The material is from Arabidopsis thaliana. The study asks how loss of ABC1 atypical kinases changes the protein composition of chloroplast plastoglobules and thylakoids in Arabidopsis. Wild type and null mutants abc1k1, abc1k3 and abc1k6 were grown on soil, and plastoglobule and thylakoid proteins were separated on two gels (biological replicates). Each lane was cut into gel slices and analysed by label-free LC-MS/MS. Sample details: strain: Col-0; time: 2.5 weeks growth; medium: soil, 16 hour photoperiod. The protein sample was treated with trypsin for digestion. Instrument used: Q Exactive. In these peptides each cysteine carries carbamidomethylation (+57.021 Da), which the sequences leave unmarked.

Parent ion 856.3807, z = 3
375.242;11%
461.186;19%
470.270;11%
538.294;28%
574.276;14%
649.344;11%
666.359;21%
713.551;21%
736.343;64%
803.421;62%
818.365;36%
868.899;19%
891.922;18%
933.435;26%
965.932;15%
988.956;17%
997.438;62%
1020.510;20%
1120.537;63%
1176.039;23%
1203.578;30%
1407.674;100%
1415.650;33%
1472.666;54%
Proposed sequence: AM[+15.9949]QNLEETYGFM[+15.9949]TSEHQYISR
Estimated confidence: 0.90
Other possibilities: none close
Calculated mass: 2566.1104 Da | Precursor mass error: +3.8 ppm | Intensity explained: 62% | Cleavages seen: 8 of 20 | Measured neutral mass: 2566.120 Da
Fragment ions:
y3 375.242
y4 538.294
y5 666.359
y6 803.421
y9 1120.537
y12^2+ 736.343
y16^2+ 997.438
b4 461.186
b5 574.276
y5-NH3 649.344
y10-CH4SO 1203.578
y12-CH4SO 1407.674